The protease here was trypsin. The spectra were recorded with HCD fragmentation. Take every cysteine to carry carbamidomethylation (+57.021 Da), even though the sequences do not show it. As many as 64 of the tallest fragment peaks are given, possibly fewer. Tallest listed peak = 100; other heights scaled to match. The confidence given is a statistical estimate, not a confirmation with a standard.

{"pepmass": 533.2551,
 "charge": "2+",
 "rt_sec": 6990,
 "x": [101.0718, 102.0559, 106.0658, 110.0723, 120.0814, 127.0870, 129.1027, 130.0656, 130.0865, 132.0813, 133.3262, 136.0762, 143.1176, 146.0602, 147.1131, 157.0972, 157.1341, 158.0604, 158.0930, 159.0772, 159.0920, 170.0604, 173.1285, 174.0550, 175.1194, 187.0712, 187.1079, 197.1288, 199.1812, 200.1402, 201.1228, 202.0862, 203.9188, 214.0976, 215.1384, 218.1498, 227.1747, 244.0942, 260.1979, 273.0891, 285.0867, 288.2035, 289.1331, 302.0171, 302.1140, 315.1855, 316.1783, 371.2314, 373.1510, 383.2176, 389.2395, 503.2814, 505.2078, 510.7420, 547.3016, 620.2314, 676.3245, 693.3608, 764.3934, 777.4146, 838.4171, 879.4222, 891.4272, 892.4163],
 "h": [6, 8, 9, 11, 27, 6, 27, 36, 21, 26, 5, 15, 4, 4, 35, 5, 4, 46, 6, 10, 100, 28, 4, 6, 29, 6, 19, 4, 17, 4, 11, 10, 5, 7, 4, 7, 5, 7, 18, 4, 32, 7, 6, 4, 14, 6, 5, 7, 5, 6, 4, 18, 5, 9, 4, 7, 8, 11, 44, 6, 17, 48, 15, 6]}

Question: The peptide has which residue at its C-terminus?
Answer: The residue is lysine (K).

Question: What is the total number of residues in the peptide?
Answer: A total of 8 residues.

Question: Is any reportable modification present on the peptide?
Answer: Yes. Modification(s): oxidation to kynurenine on W4.

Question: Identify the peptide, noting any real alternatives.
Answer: WDAW(kyn)NELK (confidence 90%)

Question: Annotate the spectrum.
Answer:
E immonium 102.0559
y1-H2O 129.1027
y1-NH3 130.0865
y1 147.1131
W immonium 159.0920
y2 260.1979
b2 302.1140
y3-H2O 371.2314
b3 373.1510
y3 389.2395
y4 503.2814
AW(kyn)NE internal 505.2078
y5-NH3 676.3245
y5 693.3608
y6 764.3934
y7 879.4222